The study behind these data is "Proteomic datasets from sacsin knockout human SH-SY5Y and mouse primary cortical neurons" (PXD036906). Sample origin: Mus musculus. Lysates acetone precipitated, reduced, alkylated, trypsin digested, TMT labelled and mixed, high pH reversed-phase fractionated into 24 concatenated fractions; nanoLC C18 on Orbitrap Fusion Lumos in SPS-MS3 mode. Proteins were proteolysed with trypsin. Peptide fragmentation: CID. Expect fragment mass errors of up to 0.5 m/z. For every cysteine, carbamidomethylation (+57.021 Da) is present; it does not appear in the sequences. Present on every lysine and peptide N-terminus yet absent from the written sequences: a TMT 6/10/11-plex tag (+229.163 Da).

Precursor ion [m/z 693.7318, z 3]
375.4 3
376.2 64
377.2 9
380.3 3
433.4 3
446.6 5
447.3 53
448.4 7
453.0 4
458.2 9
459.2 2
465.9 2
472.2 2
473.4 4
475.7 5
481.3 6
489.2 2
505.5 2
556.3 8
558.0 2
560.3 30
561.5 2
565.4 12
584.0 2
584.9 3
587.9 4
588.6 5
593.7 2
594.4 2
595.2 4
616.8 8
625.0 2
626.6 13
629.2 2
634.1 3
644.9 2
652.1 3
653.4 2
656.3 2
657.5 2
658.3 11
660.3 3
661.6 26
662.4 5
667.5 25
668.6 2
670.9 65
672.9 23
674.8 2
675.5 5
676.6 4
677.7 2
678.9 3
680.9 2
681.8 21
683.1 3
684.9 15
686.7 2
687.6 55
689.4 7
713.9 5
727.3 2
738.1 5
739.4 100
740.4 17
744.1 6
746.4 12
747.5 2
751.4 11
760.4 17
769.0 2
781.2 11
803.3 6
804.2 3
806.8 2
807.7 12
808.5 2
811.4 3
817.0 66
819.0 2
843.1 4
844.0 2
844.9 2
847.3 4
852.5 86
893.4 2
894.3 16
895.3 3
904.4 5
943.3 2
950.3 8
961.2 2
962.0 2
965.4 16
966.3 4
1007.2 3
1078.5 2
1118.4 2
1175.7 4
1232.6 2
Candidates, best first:
  DLPALPGGPAGGTGELAK	high, 99%
Mods: only the fixed ones; Molecular formula: C87[13C]8H157N21[15N]2O28; Precursor error: -2.0 ppm; Protein match: Endonuclease G, mitochondrial (Endog, O08600); Residues: 46-63; Organism: Mus musculus; Observed mass: 2078.174 Da; Specificity: one end was not made by the enzyme; Residues the ladder does not order: D1-L2, P3-L5, P6-G7, P9-G11
Ions assigned: y1 +K at 376.2, y2 +A at 447.3, y3 +L at 560.3, y4 +E at 689.4, y5 +G at 746.4, y7 +GT at 904.4, y10²⁺ +PAG at 565.4, y13²⁺ +PGG at 670.9, y16²⁺ +PAL at 811.4, b2 +DL at 458.2, b5 +PAL at 739.4, b7 +PG at 893.4, b11 at 1175.7, b12 +G at 1232.6, b12²⁺ at 616.8, b13²⁺ +T at 667.5, b15²⁺ +GE at 760.4, b16²⁺ +L at 817.0, b17²⁺ +A at 852.5, y10-H2O²⁺ at 556.3, b13-H2O²⁺ at 658.3, b15-H2O²⁺ at 751.4, parent-H2O³⁺ at 687.6, y1+i at 377.2, y2+i at 448.4, b2+i at 459.2, y3+i at 561.5, b5+i at 740.4, y5+i at 747.5